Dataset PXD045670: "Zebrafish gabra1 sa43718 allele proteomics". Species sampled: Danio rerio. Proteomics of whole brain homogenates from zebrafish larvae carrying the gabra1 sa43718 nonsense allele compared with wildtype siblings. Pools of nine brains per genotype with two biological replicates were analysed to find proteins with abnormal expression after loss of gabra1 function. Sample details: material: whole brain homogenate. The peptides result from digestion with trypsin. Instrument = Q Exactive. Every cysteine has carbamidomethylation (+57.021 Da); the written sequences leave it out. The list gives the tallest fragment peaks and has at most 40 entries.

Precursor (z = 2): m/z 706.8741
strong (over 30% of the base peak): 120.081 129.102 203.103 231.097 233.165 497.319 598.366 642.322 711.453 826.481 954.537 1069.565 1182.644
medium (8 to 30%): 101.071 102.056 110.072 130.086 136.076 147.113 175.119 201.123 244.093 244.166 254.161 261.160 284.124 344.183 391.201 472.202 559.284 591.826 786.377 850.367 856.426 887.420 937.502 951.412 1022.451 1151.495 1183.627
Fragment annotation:
| m/z | ion |
|---|---|
| 147.113 | y(1) +K |
| 244.166 | y(2) +P |
| 497.319 | y(4) +PR |
| 598.366 | y(5) +T |
| 711.453 | y(6) +L |
| 826.481 | y(7) +D |
| 954.537 | y(8) +Q |
| 1069.565 | y(9) +D |
| 1182.644 | y(10) +L |
| 591.826 | y(10) 2+ |
| 231.097 | b(2) +TE |
| 344.183 | b(3) +L |
| 129.102 | y(1)-H2O |
| 130.086 | y(1)-NH3 |
| 937.502 | y(8)-NH3 |
| 203.103 | a(2) |
| 244.093 | int. DQ |
| 254.161 | int. PR |
| 472.202 | int. LDQD |
| 101.071 | immonium Q |
| 102.056 | immonium E |
Rank 1: TELDQDLTPRPK [secure]
Theoretical neutral mass: 1411.7307 Da
Precursor mass error: +2.1 ppm
Bond coverage: 9 of 11
Protein's organism: Danio rerio
Neutral mass: 1411.734 Da
Stretches of unproven order: T1-E2, P9-R10
Probable co-eluting peptide: FLEATSGM(ox)SPAER (2+), giving y(1) 175.119, b(2) 261.160, y(5) 559.284, y(8) 850.367, y(10) 1022.451, y(11) 1151.495